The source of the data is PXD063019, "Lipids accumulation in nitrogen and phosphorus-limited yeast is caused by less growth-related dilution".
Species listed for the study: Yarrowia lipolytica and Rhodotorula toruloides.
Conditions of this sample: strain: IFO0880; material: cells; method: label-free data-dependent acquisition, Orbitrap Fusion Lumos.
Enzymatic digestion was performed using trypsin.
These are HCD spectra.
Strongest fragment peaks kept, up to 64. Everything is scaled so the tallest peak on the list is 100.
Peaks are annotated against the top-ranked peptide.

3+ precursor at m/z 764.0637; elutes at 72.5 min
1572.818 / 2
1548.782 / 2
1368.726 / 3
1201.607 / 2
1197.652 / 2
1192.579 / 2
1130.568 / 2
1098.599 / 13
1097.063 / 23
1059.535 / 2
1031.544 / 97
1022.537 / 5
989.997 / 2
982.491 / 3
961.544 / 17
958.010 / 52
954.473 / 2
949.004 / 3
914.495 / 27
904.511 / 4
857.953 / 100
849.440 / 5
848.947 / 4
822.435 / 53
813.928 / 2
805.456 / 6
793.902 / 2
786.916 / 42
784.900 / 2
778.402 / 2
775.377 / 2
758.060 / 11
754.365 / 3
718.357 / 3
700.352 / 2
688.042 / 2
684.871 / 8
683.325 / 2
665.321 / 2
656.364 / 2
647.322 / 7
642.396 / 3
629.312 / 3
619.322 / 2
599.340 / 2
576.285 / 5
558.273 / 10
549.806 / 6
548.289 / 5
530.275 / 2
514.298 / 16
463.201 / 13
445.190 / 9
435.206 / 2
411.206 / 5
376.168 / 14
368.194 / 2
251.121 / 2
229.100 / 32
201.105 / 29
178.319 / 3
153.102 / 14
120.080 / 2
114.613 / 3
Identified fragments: {"imm F": 120.080, "a2+": 201.105, "b2+": 229.100, "PGNV internal": 368.194, "b3+": 376.168, "a4+": 435.206, "b4-H2O+": 445.190, "b4+": 463.201, "y5+": 514.298, "a5+": 548.289, "y10++": 549.806, "b5-H2O+": 558.273, "b5+": 576.285, "y11++": 599.340, "a6+": 619.322, "b6-H2O+": 629.312, "y6+": 642.396, "b6+": 647.322, "y12++": 656.364, "b13++": 665.321, "y13++": 684.871, "b7-H2O+": 700.352, "b7+": 718.357, "precursor-H2O+++": 758.060, "b8+": 775.377, "y15-NH3++": 778.402, "y15++": 786.916, "y7+": 805.456, "y16-NH3++": 813.928, "y16++": 822.435, "y17-NH3++": 849.440, "y17++": 857.953, "y18++": 914.495, "y19-H2O++": 949.004, "y19++": 958.010, "y9+": 961.544, "y20-H2O++": 1022.537, "y20++": 1031.544, "y21++": 1097.063, "y10+": 1098.599, "b12+": 1192.579, "y13+": 1368.726, "y15+": 1572.818}
Call: PMFSIAAGFGNVHGVYKPGNVK
Certainty: 99%
PTMs: none
Formula: C106H160N28O27S
Explained intensity: 91%
Cleavages seen: 16 of 21
Neutral mass: 2289.169 Da
Residues whose order the peaks leave open: G14-V15, P18-K22